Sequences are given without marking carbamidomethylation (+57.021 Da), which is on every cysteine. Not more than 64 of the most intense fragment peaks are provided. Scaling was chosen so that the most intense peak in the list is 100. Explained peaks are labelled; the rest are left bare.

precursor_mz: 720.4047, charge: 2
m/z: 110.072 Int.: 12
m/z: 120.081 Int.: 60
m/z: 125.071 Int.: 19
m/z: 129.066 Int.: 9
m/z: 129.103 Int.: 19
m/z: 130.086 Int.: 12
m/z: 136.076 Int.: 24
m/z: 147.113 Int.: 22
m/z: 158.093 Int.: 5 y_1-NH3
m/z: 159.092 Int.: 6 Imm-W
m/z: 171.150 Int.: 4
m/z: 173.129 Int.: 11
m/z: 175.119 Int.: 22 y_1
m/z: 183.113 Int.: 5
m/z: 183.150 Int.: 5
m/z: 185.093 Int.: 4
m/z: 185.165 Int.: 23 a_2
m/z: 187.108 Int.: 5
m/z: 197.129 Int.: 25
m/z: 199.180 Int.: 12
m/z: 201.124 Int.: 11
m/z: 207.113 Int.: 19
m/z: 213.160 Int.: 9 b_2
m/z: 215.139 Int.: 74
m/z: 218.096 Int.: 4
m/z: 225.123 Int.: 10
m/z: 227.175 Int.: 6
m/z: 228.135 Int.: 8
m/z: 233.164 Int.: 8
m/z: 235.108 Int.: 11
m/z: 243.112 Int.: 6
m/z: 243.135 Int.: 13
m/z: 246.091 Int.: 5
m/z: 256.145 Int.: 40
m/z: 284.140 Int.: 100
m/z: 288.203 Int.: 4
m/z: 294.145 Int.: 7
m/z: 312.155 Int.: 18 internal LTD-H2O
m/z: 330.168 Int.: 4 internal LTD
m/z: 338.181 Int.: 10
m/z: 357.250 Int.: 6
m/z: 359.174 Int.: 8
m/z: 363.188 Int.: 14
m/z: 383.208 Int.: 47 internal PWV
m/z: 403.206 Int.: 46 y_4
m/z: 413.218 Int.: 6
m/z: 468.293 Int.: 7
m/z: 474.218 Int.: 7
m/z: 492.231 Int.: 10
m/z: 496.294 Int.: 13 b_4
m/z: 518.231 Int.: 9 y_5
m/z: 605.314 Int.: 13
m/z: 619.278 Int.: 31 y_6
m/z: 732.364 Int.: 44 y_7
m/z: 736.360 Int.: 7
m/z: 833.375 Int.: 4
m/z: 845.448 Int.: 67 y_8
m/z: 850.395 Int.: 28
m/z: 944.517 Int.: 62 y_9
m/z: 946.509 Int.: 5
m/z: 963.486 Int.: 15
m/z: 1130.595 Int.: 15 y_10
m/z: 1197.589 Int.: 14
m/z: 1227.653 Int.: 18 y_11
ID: VLPWVILTDGNGR
Chance of being right: 0.99
Theoretical neutral mass: 1438.7932 Da
Share of listed intensity explained: 38%
Bond coverage: 9 of 12
Residues whose order the peaks leave open: V1-L2, G10-G12

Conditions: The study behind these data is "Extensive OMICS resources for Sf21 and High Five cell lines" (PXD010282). The study covers Spodoptera frugiperda and Trichoplusia ni. Recorded for this sample: strain: Sf21; material: cells; extract: tryptic peptides, high pH reversed-phase prefractionated; method: MaxQuant Andromeda peak list, HCD FTMS. Proteolytic enzyme: trypsin. These are deconvoluted peaks, so an ion of higher charge, the precursor included, can appear at its 1+ m/z.